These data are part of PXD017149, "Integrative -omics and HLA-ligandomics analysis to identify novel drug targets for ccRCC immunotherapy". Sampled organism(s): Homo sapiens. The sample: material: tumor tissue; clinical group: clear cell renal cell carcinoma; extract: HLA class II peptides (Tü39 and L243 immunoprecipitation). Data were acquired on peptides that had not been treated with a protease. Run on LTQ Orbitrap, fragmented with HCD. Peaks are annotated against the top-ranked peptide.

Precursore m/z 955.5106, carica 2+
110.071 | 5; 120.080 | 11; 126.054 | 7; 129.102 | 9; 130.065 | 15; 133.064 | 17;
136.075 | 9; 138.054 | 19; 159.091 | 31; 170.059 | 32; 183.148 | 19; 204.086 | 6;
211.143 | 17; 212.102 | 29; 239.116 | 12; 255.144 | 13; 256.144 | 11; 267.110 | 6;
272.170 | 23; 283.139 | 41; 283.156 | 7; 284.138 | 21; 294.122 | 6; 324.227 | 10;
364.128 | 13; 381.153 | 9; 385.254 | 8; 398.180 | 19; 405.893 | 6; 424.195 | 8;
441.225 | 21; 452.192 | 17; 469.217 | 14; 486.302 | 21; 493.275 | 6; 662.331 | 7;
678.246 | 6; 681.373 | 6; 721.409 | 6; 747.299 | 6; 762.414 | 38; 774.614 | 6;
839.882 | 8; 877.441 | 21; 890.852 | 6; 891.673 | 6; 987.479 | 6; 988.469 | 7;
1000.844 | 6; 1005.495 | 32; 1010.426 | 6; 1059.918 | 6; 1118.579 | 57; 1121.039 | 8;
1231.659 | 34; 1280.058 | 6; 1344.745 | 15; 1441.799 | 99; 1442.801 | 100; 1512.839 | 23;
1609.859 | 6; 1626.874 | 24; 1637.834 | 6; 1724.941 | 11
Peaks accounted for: 120.080 is imm F | 159.091 is imm W | 183.148 is PI-CO internal | 211.143 is PI internal | 212.102 is PN internal | 255.144 is y2-NH3 | 256.144 is a2 | 272.170 is y2 | 283.139 is PNA internal | 284.138 is b2 | 324.227 is PIL internal | 381.153 is b3-NH3 | 385.254 is y3 | 398.180 is b3 | 441.225 is a4 | 452.192 is b4-NH3 | 469.217 is b4 | 486.302 is y4 | 493.275 is PNAPI internal | 662.331 is b6-NH3 | 721.409 is y12++ | 762.414 is y6 | 877.441 is y7 | 987.479 is y8-H2O | 988.469 is y8-NH3 | 1005.495 is y8 | 1118.579 is y9 | 1231.659 is y10 | 1344.745 is y11 | 1441.799 is y12 | 1442.801 is y12 isotope | 1512.839 is y13 | 1609.859 is y14-NH3 | 1626.874 is y14
Best candidate: WPNAPILIQDFETLPR
Certainty: 99%
Calculated mass: 1909.0098 Da
Explained intensity: 75%
Backbone bonds with an ion: 12 of 15
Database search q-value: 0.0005
From protein: von Willebrand factor (VWF, P04275)
Protein's organism: Homo sapiens
Precursor neutral mass: 1909.007 Da
Residues whose order the peaks leave open: W1-P2, F11-E12, P15-R16